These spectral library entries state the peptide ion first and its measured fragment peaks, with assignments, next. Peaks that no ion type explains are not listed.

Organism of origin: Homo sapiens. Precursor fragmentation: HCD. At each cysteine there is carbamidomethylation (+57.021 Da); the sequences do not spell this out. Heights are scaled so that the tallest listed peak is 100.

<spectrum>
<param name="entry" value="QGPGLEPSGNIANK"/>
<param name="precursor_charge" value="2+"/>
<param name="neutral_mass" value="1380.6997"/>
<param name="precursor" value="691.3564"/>
<mz_array>129.102 130.086 147.112 155.081 158.092 168.076 186.087 243.134 244.128 261.157 266.113 268.165 283.139 322.150 323.134 325.184 332.192 356.156 397.207 400.717 435.235 436.219 445.277 469.239 540.276 564.277 565.263 582.277 598.818 616.334 627.329 682.352 703.371 782.404 783.391 800.425 911.452 919.423 929.466 937.426 1032.519 1042.544 1099.562 1103.531 1196.633 1217.595</mz_array>
<intensity_array>12.7 2.2 9.6 8.8 2.1 6.1 2.8 2.4 2.7 12.9 10.4 7.0 1.4 2.3 44.0 2.0 13.0 5.5 13.0 2.6 5.3 18.1 4.6 5.7 6.1 9.1 1.6 1.8 23.8 5.6 1.4 42.5 5.5 2.5 6.2 100.0 11.8 8.8 25.9 1.5 3.8 6.1 8.0 5.8 9.9 2.7</intensity_array>
<annotation>"y1-H2O" "y1-NH3" "y1" "int. GP" "a2" "b2-H2O" "b2" "int. LE" "y2-NH3" "y2" "b3-NH3" "int. PGL" "b3" "b4-H2O" "b4-NH3" "int. GPGL" "y3" "int. PSGN" "int. PGLE" "y8++" "b5-H2O" "b5-NH3" "y4" "int. PSGNI" "int. PSGNIA" "b6-H2O" "b6-NH3" "b6" "y12++" "y6" "y13++" "p-H2O++" "y7" "y8-H2O" "y8-NH3" "y8" "y9-H2O" "b10-H2O" "y9" "b10" "b11-H2O" "y10" "y11" "b12-H2O" "y12" "b13-H2O"</annotation>
</spectrum>
Confidence: 99%